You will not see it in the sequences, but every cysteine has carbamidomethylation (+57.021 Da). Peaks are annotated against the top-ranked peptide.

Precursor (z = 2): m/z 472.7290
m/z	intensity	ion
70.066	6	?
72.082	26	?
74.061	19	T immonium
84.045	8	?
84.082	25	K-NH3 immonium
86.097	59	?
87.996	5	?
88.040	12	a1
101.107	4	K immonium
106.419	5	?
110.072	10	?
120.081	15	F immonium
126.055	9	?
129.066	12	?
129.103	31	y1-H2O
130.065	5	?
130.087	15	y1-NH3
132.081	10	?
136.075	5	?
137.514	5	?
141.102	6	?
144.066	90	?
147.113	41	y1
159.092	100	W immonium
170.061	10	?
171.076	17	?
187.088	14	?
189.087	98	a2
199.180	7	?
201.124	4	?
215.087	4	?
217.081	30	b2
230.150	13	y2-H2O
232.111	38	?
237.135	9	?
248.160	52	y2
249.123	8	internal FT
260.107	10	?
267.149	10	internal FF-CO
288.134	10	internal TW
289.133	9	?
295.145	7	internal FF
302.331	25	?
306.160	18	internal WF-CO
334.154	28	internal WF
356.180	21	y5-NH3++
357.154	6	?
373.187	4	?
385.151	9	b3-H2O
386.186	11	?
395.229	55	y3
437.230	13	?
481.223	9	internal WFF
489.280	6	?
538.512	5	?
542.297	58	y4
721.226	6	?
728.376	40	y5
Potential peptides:
* DTWFFTK | almost certain, 99%
Mods: none
Precursor mass error: -0.6 ppm
Backbone bonds with an ion: 5 of 6
From protein: LSU ribosomal protein L27E (QR46_2595, A0A132NTN5)
Residues: 124-130
Protein's organism: Giardia duodenalis
Precursor neutral mass: 943.443 Da

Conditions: The analysed material came from Giardia duodenalis assemblage B. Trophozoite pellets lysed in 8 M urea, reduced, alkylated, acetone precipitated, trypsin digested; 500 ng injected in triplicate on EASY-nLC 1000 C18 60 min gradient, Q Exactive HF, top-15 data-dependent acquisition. Sample details: strain: WBC6; material: trophozoites; genotype: wild type (untransfected); medium: modified TYI-S-33. The protease used was trypsin. Acquisition details: instrument Q Exactive HF, fragmentation HCD.